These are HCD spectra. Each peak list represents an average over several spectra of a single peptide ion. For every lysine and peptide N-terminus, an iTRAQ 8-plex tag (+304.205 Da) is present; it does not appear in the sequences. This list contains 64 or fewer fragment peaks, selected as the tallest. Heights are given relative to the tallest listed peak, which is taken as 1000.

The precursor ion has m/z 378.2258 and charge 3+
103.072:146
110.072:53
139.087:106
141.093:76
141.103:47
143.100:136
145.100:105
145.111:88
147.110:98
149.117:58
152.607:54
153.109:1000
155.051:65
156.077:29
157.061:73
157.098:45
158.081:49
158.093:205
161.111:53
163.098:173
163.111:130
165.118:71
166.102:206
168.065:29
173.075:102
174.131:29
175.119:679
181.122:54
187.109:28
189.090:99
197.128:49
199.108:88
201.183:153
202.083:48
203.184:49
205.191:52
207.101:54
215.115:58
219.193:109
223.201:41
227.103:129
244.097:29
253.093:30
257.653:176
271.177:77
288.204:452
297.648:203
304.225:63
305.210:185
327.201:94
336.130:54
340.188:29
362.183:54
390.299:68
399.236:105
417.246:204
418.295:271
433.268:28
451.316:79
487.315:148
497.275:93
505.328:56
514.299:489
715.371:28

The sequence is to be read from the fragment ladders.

The precursor's neutral mass is 1131.656 Da, given m/z 378.2258 and charge 3+.

Reading the y ions from the C-terminus, with water plus a proton (19.018) as the start:
y1 175.119: +156.101 = R
y2 288.204: +113.085 = L/I
y3 417.246: +129.042 = E
y4 514.299: +97.053 = P
y6 715.371: +201.072 = perhaps N + S (order unknown)
Last y ion to MH+: 417.29 = L/I with the terminal +304.21

b ladder, starting at 1.007 for a proton, read from the N-terminus:
b1 418.295: +417.288 = L/I with the terminal +304.21
b2 505.328: +87.033 = S

Between the cleavages of b 505.328 and y 514.299, by the precursor mass: 114.04 = N

Sequence matched: LSNPELR (theoretical mass 1131.655 Da). The steps do not tell L from I, so the letters chosen there are not shown by the ladders.

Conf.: firm, 99%
Identified fragments:
  158.093 y1-NH3+
  175.119 y1+
  257.653 y4++
  271.177 y2-NH3+
  288.204 y2+
  305.210 cleaved tag
  340.188 PEL internal
  390.299 a1+
  399.236 y3-H2O+
  417.246 y3+
  418.295 b1+
  487.315 b2-H2O+
  497.275 y4-NH3+
  505.328 b2+
  514.299 y4+
  715.371 y6+